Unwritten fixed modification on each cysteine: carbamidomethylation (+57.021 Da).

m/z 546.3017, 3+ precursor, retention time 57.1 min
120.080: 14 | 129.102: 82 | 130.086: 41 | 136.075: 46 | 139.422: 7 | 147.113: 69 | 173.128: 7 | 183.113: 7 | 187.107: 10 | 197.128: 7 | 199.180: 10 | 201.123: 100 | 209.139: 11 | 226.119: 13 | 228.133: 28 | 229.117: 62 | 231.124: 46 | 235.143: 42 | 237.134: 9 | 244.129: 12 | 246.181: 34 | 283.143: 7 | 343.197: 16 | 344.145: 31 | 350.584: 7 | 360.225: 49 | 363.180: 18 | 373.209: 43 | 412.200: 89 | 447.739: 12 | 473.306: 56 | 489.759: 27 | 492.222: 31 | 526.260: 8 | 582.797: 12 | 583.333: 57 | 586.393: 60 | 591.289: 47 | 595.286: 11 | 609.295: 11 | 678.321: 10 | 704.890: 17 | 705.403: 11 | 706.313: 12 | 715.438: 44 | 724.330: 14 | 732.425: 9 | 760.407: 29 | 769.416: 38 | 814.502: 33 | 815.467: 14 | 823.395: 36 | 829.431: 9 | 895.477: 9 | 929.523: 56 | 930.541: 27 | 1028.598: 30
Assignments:
ion	m/z
y1	147.113
y2	246.181
y3	360.225
y4	473.306
y5	586.393
y6	715.438
y7	814.502
y8	929.523
y9	1028.598
y10++	583.333
y12++	704.890
y13++	769.416
b2	229.117
b3	344.145
b5	609.295
b7	823.395
b7++	412.200
b9++	526.260
b10++	582.797
y1-H2O	129.102
y1-NH3	130.086
y3-NH3	343.197
y13-H2O++	760.407
b5-H2O	591.289
a2	201.123
int(HV-CO)	209.139
int(IN)	228.133
int(HV)	237.134
int(DK)	244.129
Sequence: VEDKHVDVEIINVK - 0.50; VEDKHVDVEILNVK - 0.50
Neutral mass: 1635.883 Da

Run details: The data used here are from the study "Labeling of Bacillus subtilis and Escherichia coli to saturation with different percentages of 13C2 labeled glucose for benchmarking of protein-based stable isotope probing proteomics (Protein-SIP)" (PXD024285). The study's record names Escherichia coli and Bacillus subtilis subsp. subtilis 6051-HGW. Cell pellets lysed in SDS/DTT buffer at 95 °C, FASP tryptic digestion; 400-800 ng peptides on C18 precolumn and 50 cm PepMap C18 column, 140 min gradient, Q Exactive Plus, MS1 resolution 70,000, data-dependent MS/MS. Experimental condition: strain: ATCC 6051; material: cells; medium: Bacillus minimal medium with glucose; treatment: glucose-2-13C labeling; dose: 0% 13C2 glucose (natural abundance). Protease used: trypsin. Instrument and fragmentation method: Q Exactive Plus, HCD.